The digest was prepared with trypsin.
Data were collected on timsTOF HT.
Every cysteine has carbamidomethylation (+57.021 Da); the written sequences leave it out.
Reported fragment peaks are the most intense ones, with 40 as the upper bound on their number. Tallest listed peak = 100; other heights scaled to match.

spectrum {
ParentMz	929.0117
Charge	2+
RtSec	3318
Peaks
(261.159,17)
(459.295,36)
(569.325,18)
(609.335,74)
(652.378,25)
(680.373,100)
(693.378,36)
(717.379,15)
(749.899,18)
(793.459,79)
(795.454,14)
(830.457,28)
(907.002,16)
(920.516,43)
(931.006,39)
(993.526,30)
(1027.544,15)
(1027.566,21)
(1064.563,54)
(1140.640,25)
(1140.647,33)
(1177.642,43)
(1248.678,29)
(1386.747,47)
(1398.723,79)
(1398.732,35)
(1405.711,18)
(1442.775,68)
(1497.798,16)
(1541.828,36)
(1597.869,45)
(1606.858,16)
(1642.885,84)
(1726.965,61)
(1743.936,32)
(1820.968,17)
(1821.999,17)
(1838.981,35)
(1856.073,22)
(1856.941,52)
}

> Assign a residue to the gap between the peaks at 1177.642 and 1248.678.
Gap: 71.036 | Match: alanine (A) | Residue mass: 71.037

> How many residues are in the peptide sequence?
Residue count: 17.

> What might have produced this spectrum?
#1 ITTVGHAIAYIEEVVNK (firm, 99%)

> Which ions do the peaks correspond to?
{"261.159": "y2", "459.295": "y4", "609.335": "b6", "652.378": "a7", "680.373": "b7", "693.378": "y12^2+", "717.379": "y6", "793.459": "b8", "830.457": "y7", "993.526": "y8", "1027.566": "b10", "1064.563": "y9", "1140.640": "b11", "1177.642": "y10", "1248.678": "y11", "1398.723": "b13", "1442.775": "y13", "1497.798": "b14", "1541.828": "y14", "1642.885": "y15", "1743.936": "y16"}

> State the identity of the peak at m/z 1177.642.
The ion at m/z 1177.642 is y10, corresponding to the last 10 residues (IAYIEEVVNK), charge 1+.